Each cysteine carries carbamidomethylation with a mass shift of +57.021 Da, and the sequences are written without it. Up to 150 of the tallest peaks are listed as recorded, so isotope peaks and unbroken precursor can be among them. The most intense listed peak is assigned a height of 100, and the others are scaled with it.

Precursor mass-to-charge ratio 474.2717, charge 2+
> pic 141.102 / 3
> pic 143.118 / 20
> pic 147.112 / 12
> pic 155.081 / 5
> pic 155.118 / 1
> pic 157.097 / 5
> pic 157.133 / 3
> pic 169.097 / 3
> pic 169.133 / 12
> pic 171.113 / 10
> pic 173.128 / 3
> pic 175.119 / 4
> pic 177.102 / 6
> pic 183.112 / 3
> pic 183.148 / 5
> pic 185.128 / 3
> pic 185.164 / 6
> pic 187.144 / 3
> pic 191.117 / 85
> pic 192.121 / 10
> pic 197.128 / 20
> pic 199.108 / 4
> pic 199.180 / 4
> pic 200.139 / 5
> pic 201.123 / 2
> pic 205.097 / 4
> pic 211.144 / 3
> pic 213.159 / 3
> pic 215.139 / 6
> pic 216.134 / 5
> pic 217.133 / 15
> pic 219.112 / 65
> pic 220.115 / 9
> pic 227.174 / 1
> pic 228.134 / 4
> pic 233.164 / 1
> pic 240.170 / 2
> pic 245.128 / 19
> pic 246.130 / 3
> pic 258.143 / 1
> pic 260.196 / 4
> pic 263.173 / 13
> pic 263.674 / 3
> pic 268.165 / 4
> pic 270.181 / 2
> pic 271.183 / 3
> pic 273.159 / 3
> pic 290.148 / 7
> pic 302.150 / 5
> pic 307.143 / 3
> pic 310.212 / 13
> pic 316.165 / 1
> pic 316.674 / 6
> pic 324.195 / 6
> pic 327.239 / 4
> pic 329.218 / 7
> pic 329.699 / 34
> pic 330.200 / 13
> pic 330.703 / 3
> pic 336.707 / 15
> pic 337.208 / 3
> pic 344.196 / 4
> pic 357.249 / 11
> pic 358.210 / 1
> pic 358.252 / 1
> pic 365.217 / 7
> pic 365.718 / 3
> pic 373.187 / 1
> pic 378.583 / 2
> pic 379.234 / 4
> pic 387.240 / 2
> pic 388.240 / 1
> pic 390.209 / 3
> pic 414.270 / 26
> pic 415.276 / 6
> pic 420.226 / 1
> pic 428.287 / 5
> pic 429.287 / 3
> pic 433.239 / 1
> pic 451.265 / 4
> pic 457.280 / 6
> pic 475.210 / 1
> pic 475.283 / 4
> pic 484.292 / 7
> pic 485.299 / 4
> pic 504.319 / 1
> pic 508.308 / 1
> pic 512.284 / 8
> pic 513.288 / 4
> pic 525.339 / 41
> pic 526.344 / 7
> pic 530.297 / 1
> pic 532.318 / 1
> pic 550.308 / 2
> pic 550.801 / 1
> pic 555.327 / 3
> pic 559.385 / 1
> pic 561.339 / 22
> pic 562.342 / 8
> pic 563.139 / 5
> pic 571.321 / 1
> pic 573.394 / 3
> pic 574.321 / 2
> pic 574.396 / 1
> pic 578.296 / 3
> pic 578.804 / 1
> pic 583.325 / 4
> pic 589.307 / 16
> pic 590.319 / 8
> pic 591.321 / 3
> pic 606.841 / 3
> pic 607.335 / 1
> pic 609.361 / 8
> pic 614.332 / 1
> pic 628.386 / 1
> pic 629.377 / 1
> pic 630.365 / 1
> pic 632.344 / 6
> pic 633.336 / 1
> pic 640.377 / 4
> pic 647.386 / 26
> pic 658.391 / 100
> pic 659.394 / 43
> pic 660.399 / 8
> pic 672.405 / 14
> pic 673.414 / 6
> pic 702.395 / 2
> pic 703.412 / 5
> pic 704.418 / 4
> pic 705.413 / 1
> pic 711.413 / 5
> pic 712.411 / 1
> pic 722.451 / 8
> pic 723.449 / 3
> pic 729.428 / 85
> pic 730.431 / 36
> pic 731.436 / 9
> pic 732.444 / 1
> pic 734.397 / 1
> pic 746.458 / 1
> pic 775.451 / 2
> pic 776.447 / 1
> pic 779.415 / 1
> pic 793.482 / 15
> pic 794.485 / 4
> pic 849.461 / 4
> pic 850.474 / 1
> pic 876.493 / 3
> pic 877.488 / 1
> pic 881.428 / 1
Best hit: AFAPFGPIK, probability 99%
Modified residues: none | Molecular formula: C48H70N10O10 | Theoretical neutral mass: 946.5276 Da | Explained intensity: 58% | From protein: Poly(U)-binding-splicing factor PUF60 (PUF60, Q9UHX1) | Location: 148-156 | Taxon: Homo sapiens
Matched peaks: y1 +K 147.112, y2 +I 260.196, y3 +P 357.249, y4 +G 414.270, y5 +F 561.339, y6 +P 658.391, y6++ 329.699, y7 +A 729.428, y7++ 365.217, y8 +F 876.493, b2 +AF 219.112, b3 +A 290.148, a2 191.117, internal-AP-CO 141.102, internal-GP 155.081, internal-AP 169.097, internal-FG-CO 177.102, internal-PI-CO 183.148, internal-FG 205.097, internal-PI 211.144, internal-PF-CO 217.133, internal-PF 245.128, internal-GPI 268.165, internal-PFG 302.150, internal-FAP 316.165, internal-APFG 373.187, internal-PFGPI 512.284, a2 M+1 192.121, b2 M+1 220.115, internal-PF M+1 246.130, y6++ M+1 330.200, y6++ M+2 330.703, y3 M+1 358.252, y7++ M+1 365.718, y4 M+1 415.276, internal-PFGPI M+1 513.288, y5 M+1 562.342, y6 M+1 659.394, y6 M+2 660.399, y7 M+1 730.431, y7 M+2 731.436, y7 M+3 732.444

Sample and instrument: Derived from Homo sapiens. Sample details: strain: NB4; material: cells; medium: RPMI-1640; method: label-free nanoLC-MS/MS, Q Exactive, Top10 HCD. Ion dissociation was performed by HCD.